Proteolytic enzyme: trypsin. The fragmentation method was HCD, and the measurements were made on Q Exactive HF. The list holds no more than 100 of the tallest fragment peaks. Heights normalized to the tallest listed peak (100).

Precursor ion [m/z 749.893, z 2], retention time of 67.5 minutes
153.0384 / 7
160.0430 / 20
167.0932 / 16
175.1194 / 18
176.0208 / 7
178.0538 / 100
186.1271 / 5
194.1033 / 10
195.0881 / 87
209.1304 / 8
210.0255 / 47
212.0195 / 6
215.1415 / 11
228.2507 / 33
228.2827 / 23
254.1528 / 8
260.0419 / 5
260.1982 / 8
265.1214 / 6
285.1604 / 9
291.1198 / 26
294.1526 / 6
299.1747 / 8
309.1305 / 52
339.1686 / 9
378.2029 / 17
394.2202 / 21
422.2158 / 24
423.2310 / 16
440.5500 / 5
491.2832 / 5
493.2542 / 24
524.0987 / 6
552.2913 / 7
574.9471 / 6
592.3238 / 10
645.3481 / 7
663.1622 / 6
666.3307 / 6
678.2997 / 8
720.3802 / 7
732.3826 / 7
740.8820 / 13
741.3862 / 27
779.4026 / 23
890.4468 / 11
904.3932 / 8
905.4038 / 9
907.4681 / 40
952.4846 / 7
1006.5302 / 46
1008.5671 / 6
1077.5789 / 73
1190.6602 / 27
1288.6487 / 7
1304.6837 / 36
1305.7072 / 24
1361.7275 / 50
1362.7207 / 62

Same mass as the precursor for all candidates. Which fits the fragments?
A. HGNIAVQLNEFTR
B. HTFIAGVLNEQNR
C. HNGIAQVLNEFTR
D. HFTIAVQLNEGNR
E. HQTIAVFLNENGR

Answer: A
b and y ions matched to peaks: 16 for A, 2 for B, 12 for C, 2 for D and 2 for E.

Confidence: confident
Fragment annotation:
ion	m/z
a2	167.0932
y1	175.1194
b2	195.0881
b3-H2O	291.1198
int. NIA	299.1747
b3	309.1305
a4	394.2202
b4	422.2158
y3	423.2310
b5	493.2542
b6	592.3238
y5	666.3307
b7	720.3802
prec-H2O 2+	740.8820
prec-NH3 2+	741.3862
y6	779.4026
y7-NH3	890.4468
y7	907.4681
y8	1006.5302
y9	1077.5789
y10	1190.6602
y11	1304.6837
y12	1361.7275
y12 M+1	1362.7207